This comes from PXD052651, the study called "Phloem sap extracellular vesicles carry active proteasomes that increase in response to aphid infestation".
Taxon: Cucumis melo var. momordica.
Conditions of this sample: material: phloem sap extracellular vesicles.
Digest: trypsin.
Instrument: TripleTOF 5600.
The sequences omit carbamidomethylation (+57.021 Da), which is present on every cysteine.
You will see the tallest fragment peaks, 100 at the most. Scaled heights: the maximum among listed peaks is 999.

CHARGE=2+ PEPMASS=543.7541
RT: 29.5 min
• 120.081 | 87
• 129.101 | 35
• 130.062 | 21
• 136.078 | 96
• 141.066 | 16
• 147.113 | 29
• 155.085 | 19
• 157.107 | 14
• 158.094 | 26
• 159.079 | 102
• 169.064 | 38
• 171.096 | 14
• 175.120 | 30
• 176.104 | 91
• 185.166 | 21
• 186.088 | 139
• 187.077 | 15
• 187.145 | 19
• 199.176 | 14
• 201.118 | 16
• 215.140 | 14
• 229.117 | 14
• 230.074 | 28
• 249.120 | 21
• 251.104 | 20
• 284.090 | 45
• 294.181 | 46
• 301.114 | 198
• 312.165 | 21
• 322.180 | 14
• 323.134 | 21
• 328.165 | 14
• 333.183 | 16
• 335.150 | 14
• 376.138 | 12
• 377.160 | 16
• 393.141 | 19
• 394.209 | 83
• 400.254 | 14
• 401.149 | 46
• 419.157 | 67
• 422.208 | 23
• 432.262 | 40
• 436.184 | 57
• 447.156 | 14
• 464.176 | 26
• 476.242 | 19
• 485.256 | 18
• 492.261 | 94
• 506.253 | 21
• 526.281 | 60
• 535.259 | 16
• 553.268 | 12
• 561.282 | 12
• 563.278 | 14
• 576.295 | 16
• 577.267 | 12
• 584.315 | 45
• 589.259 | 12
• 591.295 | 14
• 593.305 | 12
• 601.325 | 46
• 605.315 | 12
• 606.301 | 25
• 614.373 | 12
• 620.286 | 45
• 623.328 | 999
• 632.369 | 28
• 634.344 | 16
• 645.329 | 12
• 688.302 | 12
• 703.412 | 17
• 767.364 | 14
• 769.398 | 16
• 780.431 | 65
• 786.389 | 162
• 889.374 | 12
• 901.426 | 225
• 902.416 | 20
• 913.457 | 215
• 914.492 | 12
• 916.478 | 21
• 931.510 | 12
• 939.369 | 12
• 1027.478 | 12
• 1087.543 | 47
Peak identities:
175.120 → y1 +R
526.281 → y4 +GFF
623.328 → y5 +P
312.165 → y5(2+)
786.389 → y6 +Y
901.426 → y7 +D
186.088 → b2 +AN
301.114 → b3 +D
464.176 → b4 +Y
157.107 → y1-H2O
606.301 → y5-NH3
169.064 → b2-NH3
284.090 → b3-NH3
447.156 → b4-NH3
158.094 → a2
436.184 → a4
393.141 → int(NDY)
120.081 → imm. F
136.078 → imm. Y
ID: ANDYPGFFR (prob. 99%)
Mods: none | Formula: C51H67N13O14 | Mass error: +0.6 ppm | Share of listed intensity explained: 54% | Cleavages seen: 5 of 8 | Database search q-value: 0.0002 | Species: Cucumis melo | Order taken from the database: A1-N2, G6-F8